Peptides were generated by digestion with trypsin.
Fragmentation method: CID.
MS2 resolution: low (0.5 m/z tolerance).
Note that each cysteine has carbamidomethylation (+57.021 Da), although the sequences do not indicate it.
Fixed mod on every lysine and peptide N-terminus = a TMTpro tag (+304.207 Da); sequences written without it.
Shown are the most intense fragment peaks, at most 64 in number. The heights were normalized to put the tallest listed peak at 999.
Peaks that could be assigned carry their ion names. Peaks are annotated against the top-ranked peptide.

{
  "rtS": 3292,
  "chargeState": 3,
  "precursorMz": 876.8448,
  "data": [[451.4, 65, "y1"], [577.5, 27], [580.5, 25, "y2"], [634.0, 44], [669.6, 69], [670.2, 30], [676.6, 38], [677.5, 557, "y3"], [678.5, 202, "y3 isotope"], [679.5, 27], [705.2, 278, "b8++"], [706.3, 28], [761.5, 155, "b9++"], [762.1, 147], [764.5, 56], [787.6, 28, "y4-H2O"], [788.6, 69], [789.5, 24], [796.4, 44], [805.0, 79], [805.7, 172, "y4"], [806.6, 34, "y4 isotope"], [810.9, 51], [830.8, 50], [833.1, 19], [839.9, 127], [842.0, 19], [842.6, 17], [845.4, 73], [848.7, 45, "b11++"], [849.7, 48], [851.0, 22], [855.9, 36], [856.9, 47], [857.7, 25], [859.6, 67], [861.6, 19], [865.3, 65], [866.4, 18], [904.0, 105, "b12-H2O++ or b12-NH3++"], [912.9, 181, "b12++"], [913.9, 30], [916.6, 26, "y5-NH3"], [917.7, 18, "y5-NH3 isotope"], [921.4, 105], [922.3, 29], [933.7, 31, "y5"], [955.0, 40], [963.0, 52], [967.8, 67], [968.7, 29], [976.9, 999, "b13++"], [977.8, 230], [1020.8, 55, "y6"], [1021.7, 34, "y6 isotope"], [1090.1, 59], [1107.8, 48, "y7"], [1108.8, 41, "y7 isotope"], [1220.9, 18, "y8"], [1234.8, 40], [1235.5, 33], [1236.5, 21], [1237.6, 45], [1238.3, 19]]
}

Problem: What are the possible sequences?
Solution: AKSEELAALSSQQPEK (confidence 99%)

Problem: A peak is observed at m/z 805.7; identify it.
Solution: Assignment for m/z 805.7: y4, i.e. the last 4 residues (QPEK), charge 1+.

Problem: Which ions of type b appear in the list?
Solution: b8, b9, b11, b12 and b13.